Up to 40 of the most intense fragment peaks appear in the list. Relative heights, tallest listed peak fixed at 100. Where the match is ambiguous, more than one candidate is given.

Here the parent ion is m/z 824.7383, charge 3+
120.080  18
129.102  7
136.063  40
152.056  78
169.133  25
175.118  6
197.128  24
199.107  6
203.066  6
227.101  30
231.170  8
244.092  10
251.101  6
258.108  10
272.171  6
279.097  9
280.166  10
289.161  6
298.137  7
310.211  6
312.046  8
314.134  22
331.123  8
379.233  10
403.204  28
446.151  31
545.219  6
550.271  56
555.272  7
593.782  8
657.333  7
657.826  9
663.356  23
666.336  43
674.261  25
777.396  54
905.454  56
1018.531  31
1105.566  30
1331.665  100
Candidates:
#1 SDQDVEPVLSAPESLQNLFNNR (99%)
Elemental formula: C105H166N30O39
Error: +0.1 ppm
Backbone bonds with an ion: 15 of 21
From protein: Protein virilizer homolog (VIRMA, Q69YN4)
Taxon: Homo sapiens
Explained peaks: 1331.665 -> y(11) | 550.271 -> y(4) | 905.454 -> y(7) | 777.396 -> y(6) | 666.336 -> y(11) 2+ | 446.151 -> b(4) | 1018.531 -> y(8) | 227.101 -> int(EP) | 1105.566 -> y(9) | 403.204 -> y(3) | 674.261 -> b(6) | 169.133 -> int(PV-CO) | 197.128 -> int(PV) | 663.356 -> y(5) | 314.134 -> int(PES) | 120.080 -> imm(F) | 244.092 -> int(DQ) | 657.826 -> y(11)-NH3 2+ | 331.123 -> b(3) | 555.272 -> int(PESLQ) | 657.333 -> y(11)-H2O 2+ | 298.137 -> int(APE) | 199.107 -> int(EP-CO) | 203.066 -> b(2) | 310.211 -> int(PVL) | 545.219 -> b(5) | 175.118 -> y(1) | 289.161 -> y(2)

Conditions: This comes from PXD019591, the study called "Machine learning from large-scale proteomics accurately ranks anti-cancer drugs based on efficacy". Derived from Homo sapiens. Sample details: material: cancer cell line. The proteins underwent trypsin digestion. Instrument: Q Exactive Plus.